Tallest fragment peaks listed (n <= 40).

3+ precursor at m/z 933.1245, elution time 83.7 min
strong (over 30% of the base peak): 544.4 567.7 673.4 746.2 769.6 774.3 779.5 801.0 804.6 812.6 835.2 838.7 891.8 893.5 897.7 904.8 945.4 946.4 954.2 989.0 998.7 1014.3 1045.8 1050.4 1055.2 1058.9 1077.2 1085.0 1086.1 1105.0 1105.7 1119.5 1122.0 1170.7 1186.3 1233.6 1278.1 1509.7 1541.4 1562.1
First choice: QVTVEANDGSHVVDLENVSIETQTGR - very likely, 90%
Formula: C115H189N35O46; Calculated mass: 2796.3526 Da; Intensity explained: 11%; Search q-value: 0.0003; Source protein: Thermosome subunit 2 (cct2, O30560); Residues: 186-211; Taxon: Haloferax volcanii; Neutral mass: 2796.352 Da; Order not fixed by the main ion series: Q1-L15, E16-N17, I20-R26
Ion assignments: y(7) = 804.6, b(17) 2+ = 904.8, b(18) 2+ = 954.2, y(11) = 1233.6

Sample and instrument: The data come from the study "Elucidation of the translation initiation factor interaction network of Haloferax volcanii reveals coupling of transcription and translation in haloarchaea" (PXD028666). Origin (species): Haloferax volcanii. Nickel-chelating Sepharose affinity eluates dialyzed, trypsin digested, C18 desalted; nanoLC on 50 cm C18 column, Orbitrap Velos Pro, data-dependent CID or HCD MS/MS; Proteome Discoverer SEQUEST search. The protease here was trypsin. Fragmentation by CID; spectra measured on LTQ Orbitrap Velos. Fragment masses are of low resolution, good to about 0.5 m/z.